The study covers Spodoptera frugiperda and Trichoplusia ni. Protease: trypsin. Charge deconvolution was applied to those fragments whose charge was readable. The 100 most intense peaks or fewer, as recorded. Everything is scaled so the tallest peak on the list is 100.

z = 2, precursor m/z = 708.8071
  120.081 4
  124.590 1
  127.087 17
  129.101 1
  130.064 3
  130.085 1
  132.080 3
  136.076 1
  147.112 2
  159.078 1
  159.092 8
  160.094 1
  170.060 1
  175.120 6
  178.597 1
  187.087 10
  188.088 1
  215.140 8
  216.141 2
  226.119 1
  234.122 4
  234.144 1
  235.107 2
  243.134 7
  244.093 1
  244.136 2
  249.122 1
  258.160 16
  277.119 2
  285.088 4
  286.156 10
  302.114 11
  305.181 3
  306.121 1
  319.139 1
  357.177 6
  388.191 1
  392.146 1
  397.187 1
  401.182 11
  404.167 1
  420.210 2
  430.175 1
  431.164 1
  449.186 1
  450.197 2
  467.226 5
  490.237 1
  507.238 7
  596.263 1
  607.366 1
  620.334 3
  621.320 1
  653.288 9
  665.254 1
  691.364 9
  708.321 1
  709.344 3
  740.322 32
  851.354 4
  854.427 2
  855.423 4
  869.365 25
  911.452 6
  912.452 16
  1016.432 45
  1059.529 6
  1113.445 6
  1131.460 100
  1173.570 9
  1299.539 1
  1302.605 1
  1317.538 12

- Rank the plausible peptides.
  VWDFESGEYER (very high)

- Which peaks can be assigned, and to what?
  Imm-F (120.081) | Imm-Y (136.076) | Imm-W (159.092) | Imm-W isotope (160.094) | y1 (175.120) | int(FE-CO) (249.122) | a2 (258.160) | int(FE) (277.119) | b2 (286.156) | int(WD) (302.114) | int(DFE) (392.146) | b3 (401.182) | y3-NH3 (450.197) | y3 (467.226) | y4 (596.263) | y5 (653.288) | y6 (740.322) | y7-H2O (851.354) | y7 (869.365) | y8 (1016.432) | b9 (1113.445) | y9 (1131.460) | y10-H2O (1299.539) | y10 (1317.538)